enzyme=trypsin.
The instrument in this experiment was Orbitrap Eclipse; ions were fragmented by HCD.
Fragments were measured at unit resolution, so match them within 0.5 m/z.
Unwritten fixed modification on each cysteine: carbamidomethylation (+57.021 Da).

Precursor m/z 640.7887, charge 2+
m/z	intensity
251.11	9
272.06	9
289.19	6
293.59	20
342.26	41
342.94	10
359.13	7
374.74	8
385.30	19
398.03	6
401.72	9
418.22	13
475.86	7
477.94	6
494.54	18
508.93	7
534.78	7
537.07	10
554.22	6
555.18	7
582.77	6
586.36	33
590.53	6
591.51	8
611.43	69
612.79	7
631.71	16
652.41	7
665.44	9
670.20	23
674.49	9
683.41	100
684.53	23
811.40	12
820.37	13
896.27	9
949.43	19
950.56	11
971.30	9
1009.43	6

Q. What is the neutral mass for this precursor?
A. The neutral mass is 1279.563 Da, from (m/z − 1.00728) × 2.

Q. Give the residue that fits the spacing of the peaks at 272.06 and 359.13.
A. A difference of 87.07 is observed; it matches serine (S), residue mass 87.03.

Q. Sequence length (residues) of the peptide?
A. A total of 11 residues.

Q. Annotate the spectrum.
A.
b2 272.06
b3 359.13
y6^2 374.74
y3 385.30
y7^2 or a4 418.22
y5 611.43
prec-18^2 631.71
b6 670.20
b8 896.27
y9 1009.43

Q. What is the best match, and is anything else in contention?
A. [-17.0265]-QCSSSHPEPIR (confidence 0.99)

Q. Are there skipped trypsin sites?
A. No missed cleavages.

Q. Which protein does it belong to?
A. Phosphatidylinositol 4-phosphate 3-kinase C2 domain-containing subunit alpha (Pik3c2a, Q61194), residues 12 to 22.